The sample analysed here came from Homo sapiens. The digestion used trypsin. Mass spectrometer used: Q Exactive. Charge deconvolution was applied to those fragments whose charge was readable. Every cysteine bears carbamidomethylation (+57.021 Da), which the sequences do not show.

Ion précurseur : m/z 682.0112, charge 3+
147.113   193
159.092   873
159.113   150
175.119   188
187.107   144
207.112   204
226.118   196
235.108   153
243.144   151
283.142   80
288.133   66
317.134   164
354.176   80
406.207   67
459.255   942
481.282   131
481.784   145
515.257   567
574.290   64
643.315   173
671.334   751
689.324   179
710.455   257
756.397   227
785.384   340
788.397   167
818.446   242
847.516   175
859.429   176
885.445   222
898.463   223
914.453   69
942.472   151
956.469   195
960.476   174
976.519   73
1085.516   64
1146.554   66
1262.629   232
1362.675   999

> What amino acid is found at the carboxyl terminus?
Lysine, symbol K.

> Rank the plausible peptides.
NKYPDAVATWLNPDPSQK, confident, 99%

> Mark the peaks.
y1 (147.113) | W immonium (159.092) | b2-NH3 (226.118) | b2 (243.144) | internal TW (288.133) | b3 (406.207) | y4 (459.255) | internal TWLN (515.257) | y6 (671.334) | b6 (689.324) | y7 (785.384) | b7 (788.397) | b8 (859.429) | y8 (898.463) | b9-H2O (942.472) | b9 (960.476) | b10 (1146.554)

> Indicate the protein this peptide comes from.
Osteopontin (SPP1, P10451), residues 34 to 51.

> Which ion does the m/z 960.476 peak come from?
The ion observed at m/z 960.476 is b9. It represents the first 9 residues (NKYPDAVAT), charge 1+.